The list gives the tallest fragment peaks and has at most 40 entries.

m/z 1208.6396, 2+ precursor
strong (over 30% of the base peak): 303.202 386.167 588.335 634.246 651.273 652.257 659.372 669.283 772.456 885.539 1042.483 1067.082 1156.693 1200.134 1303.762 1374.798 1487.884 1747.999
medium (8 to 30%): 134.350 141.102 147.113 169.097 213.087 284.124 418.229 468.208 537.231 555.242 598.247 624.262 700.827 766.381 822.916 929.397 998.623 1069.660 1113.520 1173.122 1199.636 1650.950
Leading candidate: APDPSSNPYLAFSALLLAGLDGVK, very high, 99%
Chemical formula: C111H174N26O34; Theoretical neutral mass: 2415.2686 Da; Precursor mass error: -1.6 ppm; Species: Streptomyces albidoflavus; Observed mass: 2415.265 Da; Stretches of unproven order: P4-S5, G19-L20, G22-V23
Matched peaks: 1374.798 y14; 1747.999 y17; 669.283 b7; 1303.762 y13; 659.372 y7; 588.335 y6; 1156.693 y12; 1067.082 y21(2+); 303.202 y3; 772.456 y8; 652.257 b7-NH3; 885.539 y9; 651.273 b7-H2O; 1042.483 b10; 1487.884 y15; 386.167 int(PSSN); 1200.134 parent-NH3(2+); 1113.520 b11; 1069.660 y11; 284.124 b3; 998.623 y10; 141.102 a2; 418.229 y4; 213.087 int(PD); 537.231 b6-H2O; 929.397 b9; 555.242 b6; 468.208 b5; 598.247 int(PDPSSN); 147.113 y1; 1173.122 y23(2+); 169.097 b2; 1650.950 y16; 1199.636 parent-H2O(2+)

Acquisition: Protein digestion was performed with trypsin. The instrument was Orbitrap Exploris 480, and the fragmentation method was HCD.